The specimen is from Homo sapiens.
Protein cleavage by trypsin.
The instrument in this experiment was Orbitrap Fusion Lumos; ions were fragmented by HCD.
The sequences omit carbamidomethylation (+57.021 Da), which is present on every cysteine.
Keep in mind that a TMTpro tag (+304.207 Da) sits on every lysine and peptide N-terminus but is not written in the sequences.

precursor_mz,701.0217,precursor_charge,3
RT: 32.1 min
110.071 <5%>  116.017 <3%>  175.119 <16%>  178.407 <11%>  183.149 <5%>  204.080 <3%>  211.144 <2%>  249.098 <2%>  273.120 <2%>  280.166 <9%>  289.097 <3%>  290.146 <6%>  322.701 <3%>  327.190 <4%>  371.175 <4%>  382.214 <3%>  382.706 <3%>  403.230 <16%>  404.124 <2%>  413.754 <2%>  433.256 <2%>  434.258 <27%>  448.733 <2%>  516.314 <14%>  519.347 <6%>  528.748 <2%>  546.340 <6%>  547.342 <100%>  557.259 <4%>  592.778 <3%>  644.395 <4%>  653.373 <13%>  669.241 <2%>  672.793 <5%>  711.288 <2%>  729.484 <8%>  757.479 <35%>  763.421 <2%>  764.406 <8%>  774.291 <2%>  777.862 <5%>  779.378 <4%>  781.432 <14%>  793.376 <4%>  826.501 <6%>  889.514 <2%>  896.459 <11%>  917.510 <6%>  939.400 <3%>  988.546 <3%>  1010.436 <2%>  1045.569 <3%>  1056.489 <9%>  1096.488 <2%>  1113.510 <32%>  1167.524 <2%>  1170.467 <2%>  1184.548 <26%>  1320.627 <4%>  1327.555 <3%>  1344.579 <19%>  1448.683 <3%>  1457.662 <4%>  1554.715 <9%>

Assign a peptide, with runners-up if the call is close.
EIPLCAGCDQHILDR
Confidence: 0.99

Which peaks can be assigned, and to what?
110.07 immonium H, 175.12 y1, 183.15 int(IP-28), 211.14 int(IP), 273.12 y2-17, 289.10 int(CAG), 290.15 y2, 327.19 y5^2, 371.18 int(PLC), 382.21 y6-18^2, 382.71 y6-17^2, 403.23 y3, 404.12 int(CDQ), 434.26 b1, 448.73 y7^2, 516.31 y4, 519.35 a2, 528.75 y8^2, 547.34 b2, 557.26 y9^2, 592.78 y10^2, 644.40 b3, 653.37 y5, 672.79 y11^2, 729.48 a4, 757.48 b4, 763.42 y6-18, 764.41 y6-17, 777.86 y13^2, 781.43 y6, 793.38 b11^2, 889.51 a5, 896.46 y7, 917.51 b5, 988.55 b6, 1045.57 b7, 1056.49 y8, 1096.49 y9-17, 1113.51 y9, 1167.52 y10-17, 1184.55 y10, 1320.63 b9, 1327.56 y11-17, 1344.58 y11, 1448.68 b10, 1457.66 y12, 1554.72 y13

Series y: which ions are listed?
y1, y2, y3, y4, y5, y6, y7, y8, y9, y10, y11, y12 and y13.

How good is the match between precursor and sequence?
Theoretical m/z 701.0212; mass error +0.8 ppm.

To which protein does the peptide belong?
LIM/homeobox protein Lhx3 (LHX3, Q9UBR4), residues 27 to 41.